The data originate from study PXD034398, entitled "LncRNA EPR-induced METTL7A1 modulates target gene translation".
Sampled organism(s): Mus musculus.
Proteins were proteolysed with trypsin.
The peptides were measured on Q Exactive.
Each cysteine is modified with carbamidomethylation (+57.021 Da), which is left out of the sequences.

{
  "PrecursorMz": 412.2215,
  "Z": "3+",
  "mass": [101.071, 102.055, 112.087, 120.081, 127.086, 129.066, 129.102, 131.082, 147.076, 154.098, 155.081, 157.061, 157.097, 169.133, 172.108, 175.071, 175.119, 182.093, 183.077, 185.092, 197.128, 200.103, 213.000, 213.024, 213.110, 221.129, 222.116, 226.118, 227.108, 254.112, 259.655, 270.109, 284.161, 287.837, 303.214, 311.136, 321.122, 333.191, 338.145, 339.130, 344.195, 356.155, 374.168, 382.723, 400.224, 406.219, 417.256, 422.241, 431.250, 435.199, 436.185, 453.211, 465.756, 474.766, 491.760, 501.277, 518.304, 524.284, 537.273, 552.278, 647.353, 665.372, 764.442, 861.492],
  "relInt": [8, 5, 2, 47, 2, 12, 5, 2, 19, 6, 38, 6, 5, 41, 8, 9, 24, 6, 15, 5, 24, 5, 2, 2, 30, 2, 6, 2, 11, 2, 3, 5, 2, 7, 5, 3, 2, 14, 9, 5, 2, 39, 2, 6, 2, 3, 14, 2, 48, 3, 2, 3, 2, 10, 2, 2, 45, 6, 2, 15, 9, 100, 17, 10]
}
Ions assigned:
  175.119 y1 +R
  303.214 y2 +K
  417.256 y3 +N
  518.304 y4 +T
  259.655 y4^2
  665.372 y5 +F
  333.191 y5^2
  764.442 y6 +V
  382.723 y6^2
  861.492 y7 +P
  431.250 y7^2
  474.766 y8^2 +S
  200.103 b2 +QA
  374.168 b4 +SS
  501.277 y4-NH3
  422.241 y7-H2O^2
  465.756 y8-H2O^2
  182.093 b2-H2O
  183.077 b2-NH3
  270.109 b3-NH3
  356.155 b4-H2O
  453.211 b5-H2O
  552.278 b6-H2O
  101.071 a1
  172.108 a2
  406.219 precursor-H2O^3
  147.076 SS-CO internal
  157.061 SS-H2O internal
  157.097 SP-CO internal
  169.133 PV-CO internal
  175.071 SS internal
  185.092 SP internal
  197.128 PV internal
  284.161 SPV internal
  344.195 PVF internal
  112.087 Imm-R-NH3
  120.081 Imm-F
Peptide: QASSPVFTNKR
Confidence: 0.99
Formula: C53H87N17O17
Error: -3.2 ppm
Matched intensity: 76%
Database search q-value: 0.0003
Neutral mass: 1233.643 Da